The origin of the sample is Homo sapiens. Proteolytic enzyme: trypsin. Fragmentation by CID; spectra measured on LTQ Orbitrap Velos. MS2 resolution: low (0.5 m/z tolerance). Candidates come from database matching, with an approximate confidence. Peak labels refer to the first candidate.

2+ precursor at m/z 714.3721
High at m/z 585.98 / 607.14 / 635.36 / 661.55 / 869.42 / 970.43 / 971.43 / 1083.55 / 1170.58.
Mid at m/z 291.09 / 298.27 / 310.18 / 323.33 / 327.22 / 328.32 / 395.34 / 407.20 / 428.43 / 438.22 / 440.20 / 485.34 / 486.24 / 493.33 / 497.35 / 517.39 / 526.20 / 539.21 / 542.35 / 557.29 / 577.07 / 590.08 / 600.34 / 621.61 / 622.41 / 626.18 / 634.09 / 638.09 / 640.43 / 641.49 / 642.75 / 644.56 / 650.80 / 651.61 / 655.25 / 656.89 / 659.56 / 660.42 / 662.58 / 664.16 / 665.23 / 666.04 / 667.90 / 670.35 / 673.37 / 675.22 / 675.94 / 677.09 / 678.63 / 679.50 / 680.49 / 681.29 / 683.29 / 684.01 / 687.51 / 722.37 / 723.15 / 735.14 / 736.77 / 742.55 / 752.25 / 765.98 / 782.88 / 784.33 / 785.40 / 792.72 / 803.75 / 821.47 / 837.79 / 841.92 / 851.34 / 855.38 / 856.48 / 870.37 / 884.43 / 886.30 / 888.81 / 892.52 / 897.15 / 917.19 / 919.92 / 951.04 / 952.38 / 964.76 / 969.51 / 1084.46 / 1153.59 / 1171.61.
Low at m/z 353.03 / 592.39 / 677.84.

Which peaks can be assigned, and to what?
493.33 y4 | 722.37 y6 +DN | 869.42 y7 +F | 970.43 y8 +T | 1083.55 y9 +I | 542.35 y9++ | 1170.58 y10 +S | 585.98 y10++ | 635.36 y11++ +V | 821.47 b8 | 1153.59 y10-NH3 | 327.22 b4-H2O | 440.20 b5-H2O | 870.37 y7 iso1 | 971.43 y8 iso1 | 1084.46 y9 iso1 | 1171.61 y10 iso1

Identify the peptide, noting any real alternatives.
1. ASVSITFDNSDK(+8)K(+8) (confidence 0.99)

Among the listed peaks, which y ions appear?
y4, y6, y7, y8, y9, y10 and y11.

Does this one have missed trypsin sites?
No.

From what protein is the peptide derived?
Structural maintenance of chromosomes protein 2 (SMC2, O95347), residues 77 to 89.